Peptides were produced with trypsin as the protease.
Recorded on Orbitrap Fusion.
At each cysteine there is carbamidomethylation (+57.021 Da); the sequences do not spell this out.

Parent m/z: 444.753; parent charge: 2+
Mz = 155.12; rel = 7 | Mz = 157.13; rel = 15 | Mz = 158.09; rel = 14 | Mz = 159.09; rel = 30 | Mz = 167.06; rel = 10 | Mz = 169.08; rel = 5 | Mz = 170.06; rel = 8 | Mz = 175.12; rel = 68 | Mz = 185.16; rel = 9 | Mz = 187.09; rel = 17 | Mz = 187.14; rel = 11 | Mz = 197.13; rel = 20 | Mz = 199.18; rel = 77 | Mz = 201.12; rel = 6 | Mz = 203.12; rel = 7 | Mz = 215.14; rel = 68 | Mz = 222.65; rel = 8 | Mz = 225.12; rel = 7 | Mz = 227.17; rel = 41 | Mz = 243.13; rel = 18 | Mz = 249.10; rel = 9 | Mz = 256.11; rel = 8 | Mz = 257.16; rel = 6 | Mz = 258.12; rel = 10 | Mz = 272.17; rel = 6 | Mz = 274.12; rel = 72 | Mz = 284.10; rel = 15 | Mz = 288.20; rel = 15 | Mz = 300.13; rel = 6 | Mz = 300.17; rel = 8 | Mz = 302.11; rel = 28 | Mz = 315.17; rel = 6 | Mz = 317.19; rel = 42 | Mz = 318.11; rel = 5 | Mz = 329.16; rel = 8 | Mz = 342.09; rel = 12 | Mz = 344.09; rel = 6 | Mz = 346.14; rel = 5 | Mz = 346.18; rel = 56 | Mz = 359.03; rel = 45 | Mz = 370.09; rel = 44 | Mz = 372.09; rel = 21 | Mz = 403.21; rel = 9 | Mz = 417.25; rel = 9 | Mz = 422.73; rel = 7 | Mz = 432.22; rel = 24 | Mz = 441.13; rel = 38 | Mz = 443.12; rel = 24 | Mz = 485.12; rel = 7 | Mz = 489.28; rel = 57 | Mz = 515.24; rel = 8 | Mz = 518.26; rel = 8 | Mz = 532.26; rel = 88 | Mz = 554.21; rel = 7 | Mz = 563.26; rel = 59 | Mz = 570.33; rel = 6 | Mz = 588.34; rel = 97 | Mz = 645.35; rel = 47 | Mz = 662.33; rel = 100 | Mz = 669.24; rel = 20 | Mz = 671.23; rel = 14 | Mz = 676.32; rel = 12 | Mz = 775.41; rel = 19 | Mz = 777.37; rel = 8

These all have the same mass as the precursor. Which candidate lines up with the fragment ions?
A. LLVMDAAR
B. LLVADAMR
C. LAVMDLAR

Which one? A, LLVMDAAR.

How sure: 0.99
Matched peaks: 158.09 y1-NH3 | 175.12 y1 | 199.18 a2 | 227.17 b2 | 300.17 y3-NH3 | 317.19 y3 | 318.11 MDA internal | 346.14 VMD internal | 432.22 y4 | 563.26 y5 | 662.33 y6 | 775.41 y7